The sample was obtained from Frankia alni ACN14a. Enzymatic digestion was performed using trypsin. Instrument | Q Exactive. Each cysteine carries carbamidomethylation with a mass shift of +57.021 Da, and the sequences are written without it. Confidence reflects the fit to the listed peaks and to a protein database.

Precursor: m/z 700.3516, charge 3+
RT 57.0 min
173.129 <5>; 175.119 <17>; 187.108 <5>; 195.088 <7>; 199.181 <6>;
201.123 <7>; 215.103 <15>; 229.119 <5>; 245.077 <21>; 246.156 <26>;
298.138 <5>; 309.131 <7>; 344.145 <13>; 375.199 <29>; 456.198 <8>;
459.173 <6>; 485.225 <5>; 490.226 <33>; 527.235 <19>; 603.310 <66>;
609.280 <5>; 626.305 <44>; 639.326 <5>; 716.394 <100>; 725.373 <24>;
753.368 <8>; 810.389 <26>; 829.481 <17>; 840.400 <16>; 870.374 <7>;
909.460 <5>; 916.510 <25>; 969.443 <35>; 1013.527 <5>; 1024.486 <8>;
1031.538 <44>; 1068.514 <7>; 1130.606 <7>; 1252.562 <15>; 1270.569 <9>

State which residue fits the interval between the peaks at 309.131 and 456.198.
The two peaks differ by 147.067; this matches phenylalanine (F), residue mass 147.068.

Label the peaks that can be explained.
175.12: y_1 +R, 246.16: y_2 +A, 375.20: y_3 +E, 490.23: y_4 +D, 603.31: y_5 +I, 716.39: y_6 +L, 829.48: y_7 +I, 916.51: y_8 +S, 1031.54: y_9 +D, 1130.61: y_10 +V, 195.09: b_2 +GH, 309.13: b_3 +N, 456.20: b_4 +F, 527.24: b_5 +A, 626.31: b_6 +V, 725.37: b_7 +V, 840.40: b_8 +D, 969.44: b_9 +E, 485.23: b_9++, 1068.51: b_10 +V, 1270.57: b_12 +DS, 1013.53: y_9-H2O, 609.28: b_6-NH3, 1252.56: b_12-H2O, 173.13: internal-SI-CO, 187.11: internal-VD-CO, 201.12: internal-SI, 215.10: internal-VD, 229.12: internal-EV, 245.08: internal-DE, 344.15: internal-VDE, 459.17: internal-DEVD

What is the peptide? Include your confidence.
GHNFAVVDEVDSILIDEAR, probability 99%